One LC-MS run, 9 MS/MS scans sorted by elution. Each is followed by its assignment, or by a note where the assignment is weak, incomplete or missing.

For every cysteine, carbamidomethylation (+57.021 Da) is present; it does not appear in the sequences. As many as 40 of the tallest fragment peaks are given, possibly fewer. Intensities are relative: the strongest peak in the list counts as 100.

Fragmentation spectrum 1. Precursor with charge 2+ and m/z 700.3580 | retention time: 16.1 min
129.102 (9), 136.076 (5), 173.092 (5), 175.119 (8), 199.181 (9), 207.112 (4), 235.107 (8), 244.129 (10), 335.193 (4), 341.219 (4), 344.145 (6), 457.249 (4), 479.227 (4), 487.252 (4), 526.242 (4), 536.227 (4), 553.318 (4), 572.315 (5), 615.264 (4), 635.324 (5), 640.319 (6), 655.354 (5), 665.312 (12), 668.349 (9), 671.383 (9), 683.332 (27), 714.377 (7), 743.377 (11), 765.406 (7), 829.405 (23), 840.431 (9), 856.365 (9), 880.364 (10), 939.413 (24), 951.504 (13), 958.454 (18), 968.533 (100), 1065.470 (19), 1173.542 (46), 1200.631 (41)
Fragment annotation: [(457.249, "y3 +YFK"), (714.377, "y5 +EK"), (829.405, "y6 +D"), (958.454, "y7 +E"), (1173.542, "y9 +NT"), (341.219, "b3 +IIN"), (129.102, "y1-H2O"), (199.181, "a2"), (136.076, "imm(Y)")]
Possible identities:
#1 IINTEDEKYFK, 95%
Calculated mass: 1398.7031 Da | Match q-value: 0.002

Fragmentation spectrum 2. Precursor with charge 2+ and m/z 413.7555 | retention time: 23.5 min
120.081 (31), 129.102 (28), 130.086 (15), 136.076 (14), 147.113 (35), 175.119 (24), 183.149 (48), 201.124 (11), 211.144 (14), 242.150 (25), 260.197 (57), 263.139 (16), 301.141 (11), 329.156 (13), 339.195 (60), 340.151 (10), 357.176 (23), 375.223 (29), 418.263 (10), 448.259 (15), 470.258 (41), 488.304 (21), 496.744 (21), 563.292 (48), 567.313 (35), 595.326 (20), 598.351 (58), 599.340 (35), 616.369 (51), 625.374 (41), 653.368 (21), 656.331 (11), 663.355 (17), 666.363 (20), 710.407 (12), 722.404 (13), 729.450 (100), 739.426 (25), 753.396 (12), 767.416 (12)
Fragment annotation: [(147.113, "y1 +K"), (260.197, "y2 +I"), (375.223, "y3 +D"), (488.304, "y4 +L"), (616.369, "y5 +Q"), (729.450, "y6 +L"), (211.144, "b2 +PL"), (567.313, "b5 +QLD"), (129.102, "y1-H2O"), (130.086, "y1-NH3"), (598.351, "y5-H2O"), (599.340, "y5-NH3"), (183.149, "a2"), (242.150, "int. LQ"), (357.176, "int. QLD"), (470.258, "int. LQLD")]
Possible identities:
#1 PLQLDIK, 99%
Calculated mass: 825.4960 Da | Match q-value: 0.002
Probably co-isolated: ASAFGLMK, 2+, precursor 412.72. Ions: y4 448.259, y5 595.326, y6 666.363, y7 753.396

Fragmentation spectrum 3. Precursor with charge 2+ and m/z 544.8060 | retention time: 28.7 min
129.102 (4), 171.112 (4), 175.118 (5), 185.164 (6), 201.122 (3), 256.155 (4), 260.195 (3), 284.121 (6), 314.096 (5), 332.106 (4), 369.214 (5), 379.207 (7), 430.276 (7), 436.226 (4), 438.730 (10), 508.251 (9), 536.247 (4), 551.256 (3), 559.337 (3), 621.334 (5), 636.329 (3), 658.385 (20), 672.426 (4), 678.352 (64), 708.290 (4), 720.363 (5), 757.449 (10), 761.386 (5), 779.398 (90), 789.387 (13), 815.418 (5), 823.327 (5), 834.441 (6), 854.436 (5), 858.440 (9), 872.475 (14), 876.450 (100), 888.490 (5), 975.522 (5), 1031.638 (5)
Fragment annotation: [(260.195, "y2 +LK"), (559.337, "y5 +GIE"), (672.426, "y6 +L"), (888.490, "y8 +SE"), (975.522, "y9 +S"), (201.122, "b2 +LS"), (129.102, "y1-H2O")]
Possible identities:
#1 LSSELGIELK, 75%
Probably co-isolated: DTDVIDAIAR, 2+, precursor 544.78. Ions: y1 175.118, b3 332.106, y4 430.276, y6 658.385, y7 757.449, y8 872.475

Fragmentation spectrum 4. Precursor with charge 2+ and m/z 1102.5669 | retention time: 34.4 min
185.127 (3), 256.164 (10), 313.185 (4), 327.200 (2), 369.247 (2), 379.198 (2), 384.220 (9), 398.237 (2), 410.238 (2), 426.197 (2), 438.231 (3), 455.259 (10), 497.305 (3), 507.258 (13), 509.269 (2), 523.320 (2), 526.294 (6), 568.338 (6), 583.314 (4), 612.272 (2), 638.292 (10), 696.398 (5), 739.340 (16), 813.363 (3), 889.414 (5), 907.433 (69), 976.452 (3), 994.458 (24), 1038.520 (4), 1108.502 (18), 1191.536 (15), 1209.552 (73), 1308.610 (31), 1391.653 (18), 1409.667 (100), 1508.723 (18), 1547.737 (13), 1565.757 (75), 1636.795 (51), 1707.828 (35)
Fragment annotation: none
Possible identities: unidentified

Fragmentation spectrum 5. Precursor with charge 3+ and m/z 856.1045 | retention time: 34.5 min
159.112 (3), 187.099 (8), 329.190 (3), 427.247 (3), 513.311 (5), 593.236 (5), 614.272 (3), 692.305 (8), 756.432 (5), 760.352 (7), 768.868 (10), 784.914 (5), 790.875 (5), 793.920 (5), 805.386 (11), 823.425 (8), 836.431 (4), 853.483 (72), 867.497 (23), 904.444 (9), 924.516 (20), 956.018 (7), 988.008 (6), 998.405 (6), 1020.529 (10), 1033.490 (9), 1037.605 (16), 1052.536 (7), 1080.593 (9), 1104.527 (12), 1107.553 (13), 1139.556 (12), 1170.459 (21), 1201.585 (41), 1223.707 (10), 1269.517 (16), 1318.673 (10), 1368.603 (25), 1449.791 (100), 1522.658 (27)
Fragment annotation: none
Possible identities: no reliable match

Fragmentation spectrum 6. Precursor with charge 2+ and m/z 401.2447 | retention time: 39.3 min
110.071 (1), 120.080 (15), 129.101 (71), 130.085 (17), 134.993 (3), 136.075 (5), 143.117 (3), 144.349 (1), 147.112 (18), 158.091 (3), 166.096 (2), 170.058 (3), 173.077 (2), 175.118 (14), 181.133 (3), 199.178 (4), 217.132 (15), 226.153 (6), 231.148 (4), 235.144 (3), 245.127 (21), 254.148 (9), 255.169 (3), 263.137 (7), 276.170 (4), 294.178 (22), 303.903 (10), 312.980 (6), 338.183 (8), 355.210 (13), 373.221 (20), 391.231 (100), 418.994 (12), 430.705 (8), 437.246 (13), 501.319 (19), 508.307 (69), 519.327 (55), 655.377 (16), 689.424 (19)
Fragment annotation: none
Possible identities: unknown

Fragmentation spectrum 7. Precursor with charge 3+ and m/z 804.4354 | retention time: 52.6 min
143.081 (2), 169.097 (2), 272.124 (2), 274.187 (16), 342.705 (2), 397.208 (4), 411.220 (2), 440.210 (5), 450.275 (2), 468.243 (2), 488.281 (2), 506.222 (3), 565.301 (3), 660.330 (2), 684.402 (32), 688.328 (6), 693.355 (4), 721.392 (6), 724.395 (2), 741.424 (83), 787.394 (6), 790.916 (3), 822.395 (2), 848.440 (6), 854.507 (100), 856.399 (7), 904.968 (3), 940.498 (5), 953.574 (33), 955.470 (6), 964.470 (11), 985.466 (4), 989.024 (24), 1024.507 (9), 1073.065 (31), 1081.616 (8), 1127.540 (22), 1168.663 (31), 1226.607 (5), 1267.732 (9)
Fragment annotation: none
Possible identities: none found

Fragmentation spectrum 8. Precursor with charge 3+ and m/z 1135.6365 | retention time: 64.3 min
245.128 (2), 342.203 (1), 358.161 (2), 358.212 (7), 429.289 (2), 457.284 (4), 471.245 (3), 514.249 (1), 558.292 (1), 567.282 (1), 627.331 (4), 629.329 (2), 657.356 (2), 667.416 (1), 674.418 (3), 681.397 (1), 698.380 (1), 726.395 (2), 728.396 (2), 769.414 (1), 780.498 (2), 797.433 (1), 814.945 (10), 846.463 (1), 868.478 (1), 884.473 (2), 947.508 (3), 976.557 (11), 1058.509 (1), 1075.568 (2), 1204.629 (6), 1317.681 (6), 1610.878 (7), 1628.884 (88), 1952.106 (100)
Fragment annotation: none
Possible identities: none found

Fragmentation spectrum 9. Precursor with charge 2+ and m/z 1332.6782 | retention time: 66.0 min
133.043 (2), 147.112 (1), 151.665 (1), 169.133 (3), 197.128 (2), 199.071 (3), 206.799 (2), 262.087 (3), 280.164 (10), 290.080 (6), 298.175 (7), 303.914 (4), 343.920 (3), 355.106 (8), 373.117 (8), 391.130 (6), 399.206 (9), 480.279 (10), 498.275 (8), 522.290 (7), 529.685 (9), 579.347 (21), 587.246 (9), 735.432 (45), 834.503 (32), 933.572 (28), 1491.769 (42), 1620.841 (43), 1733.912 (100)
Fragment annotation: none
Possible identities: not identified

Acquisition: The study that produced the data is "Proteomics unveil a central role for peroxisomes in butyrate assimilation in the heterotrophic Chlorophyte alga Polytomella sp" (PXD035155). The sample originates from Polytomella sp. SAG 198.80. The sample: strain: SAG 198.80; material: cells; medium: HAP medium with acetate (1 gC/L); time: exponential growth phase. Protease used: trypsin. Which instrument? Q Exactive HF.